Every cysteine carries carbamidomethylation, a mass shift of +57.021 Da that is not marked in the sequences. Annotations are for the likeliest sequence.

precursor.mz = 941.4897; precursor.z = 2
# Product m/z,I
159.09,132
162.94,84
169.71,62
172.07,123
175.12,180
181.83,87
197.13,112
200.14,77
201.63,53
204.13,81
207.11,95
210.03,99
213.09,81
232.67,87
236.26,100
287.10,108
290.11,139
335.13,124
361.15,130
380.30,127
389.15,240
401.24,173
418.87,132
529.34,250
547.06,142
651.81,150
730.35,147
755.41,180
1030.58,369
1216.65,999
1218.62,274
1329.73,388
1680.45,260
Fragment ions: 175.12 y1 +R, 529.34 y5, 1030.58 y10, 1216.65 y12 +GE, 1329.73 y13 +I, 172.07 b2 +GN, 335.13 b3 +Y, 389.15 b4-NH3
Peptide matches:
1) GNYAFIGESVSLDLAVAR (prob. 90%)
PTMs: none
Elemental formula: C84H132N22O27
Calculated mass: 1880.9632 Da
Backbone bonds with an ion: 7 of 17

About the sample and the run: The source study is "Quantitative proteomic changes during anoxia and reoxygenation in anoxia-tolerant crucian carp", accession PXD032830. Tissue lysis, acetone precipitation, reduction and alkylation, trypsin digestion, ZipTip C18 cleanup; nano-LC on a 50 cm PepMap C18 column with a Q Exactive, data-dependent top-10 HCD, label-free quantification. Sample conditions: organism: Carassius carassius. Digestion: trypsin. Mass spectrometer: Q Exactive.